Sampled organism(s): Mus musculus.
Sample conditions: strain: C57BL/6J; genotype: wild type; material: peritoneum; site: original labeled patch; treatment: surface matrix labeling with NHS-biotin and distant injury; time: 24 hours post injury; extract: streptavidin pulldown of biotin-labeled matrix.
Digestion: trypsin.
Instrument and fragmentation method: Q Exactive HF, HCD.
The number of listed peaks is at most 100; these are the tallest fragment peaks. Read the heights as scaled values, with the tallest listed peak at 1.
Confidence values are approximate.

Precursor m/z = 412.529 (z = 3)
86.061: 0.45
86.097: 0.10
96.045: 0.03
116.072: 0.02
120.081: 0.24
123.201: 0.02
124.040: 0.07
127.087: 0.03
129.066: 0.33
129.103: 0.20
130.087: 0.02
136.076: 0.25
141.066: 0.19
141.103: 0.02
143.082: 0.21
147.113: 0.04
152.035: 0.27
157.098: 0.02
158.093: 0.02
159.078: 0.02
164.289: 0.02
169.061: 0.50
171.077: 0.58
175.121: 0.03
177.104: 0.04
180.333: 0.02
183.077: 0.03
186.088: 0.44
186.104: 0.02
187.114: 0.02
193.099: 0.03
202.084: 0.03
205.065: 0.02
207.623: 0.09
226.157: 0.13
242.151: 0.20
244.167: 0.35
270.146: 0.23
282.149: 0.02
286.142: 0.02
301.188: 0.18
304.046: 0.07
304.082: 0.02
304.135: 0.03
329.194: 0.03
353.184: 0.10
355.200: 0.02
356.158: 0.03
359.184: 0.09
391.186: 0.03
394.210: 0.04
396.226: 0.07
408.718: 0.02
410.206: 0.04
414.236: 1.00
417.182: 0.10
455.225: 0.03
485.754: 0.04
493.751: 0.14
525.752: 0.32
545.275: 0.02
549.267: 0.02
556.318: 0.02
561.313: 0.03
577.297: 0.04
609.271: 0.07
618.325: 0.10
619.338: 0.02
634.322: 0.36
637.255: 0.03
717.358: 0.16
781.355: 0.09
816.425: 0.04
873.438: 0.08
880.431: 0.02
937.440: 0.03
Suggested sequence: none found
Precursor neutral mass: 1234.565 Da